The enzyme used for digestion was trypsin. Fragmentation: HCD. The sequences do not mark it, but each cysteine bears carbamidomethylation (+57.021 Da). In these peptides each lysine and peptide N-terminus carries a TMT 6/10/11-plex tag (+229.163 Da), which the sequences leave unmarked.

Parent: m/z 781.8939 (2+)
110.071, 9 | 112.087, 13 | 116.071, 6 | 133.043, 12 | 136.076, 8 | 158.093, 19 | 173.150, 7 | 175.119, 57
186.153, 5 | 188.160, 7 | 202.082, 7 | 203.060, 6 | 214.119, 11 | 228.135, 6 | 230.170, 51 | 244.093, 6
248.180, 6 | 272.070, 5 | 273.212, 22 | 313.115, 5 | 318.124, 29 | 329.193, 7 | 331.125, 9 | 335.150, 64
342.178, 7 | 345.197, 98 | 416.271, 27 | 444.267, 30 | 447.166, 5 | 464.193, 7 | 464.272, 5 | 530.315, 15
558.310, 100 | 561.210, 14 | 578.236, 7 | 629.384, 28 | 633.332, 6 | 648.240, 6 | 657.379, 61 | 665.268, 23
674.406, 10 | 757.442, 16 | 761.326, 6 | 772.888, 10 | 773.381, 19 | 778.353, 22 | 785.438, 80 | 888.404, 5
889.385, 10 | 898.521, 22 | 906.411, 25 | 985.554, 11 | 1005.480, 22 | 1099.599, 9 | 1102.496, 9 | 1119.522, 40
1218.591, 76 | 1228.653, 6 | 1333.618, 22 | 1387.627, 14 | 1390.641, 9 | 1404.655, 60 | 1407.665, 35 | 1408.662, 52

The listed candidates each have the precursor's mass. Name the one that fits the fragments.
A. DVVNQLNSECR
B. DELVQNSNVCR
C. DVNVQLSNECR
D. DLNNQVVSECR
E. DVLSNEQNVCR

C (DVNVQLSNECR). Matched b and y ions by option: 15 for A, 5 for B, 18 for C, 7 for D and 7 for E.

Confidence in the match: 99%
Marked peaks: b3 = 558.31; b1 = 345.20; b5 = 785.44; y10 = 1218.59; y2 = 335.15; b4 = 657.38; y1 = 175.12; intact tag = 230.17; y9 = 1119.52; b2 = 444.27; y2-NH3 = 318.12; a4 = 629.38; a2 = 416.27; y7 = 906.41; y5 = 665.27; b6 = 898.52; y6 = 778.35; y8 = 1005.48; y1-NH3 = 158.09; precursor-NH3++ = 773.38; a5 = 757.44; a3 = 530.32; y4-NH3 = 561.21; imm R-NH3 = 112.09; imm C(cam) = 133.04; int. VN = 214.12; b7 = 985.55; precursor-H2O++ = 772.89; y7-NH3 = 889.39; int. SNE = 331.13; y9-NH3 = 1102.50; b8 = 1099.60; y4 = 578.24; y3 = 464.19; int. SN = 202.08; int. NVQ = 342.18; int. NE = 244.09; y5-NH3 = 648.24; int. VQ = 228.14; y6-NH3 = 761.33; y7-H2O = 888.40; int. SNE-H2O = 313.12; y3-NH3 = 447.17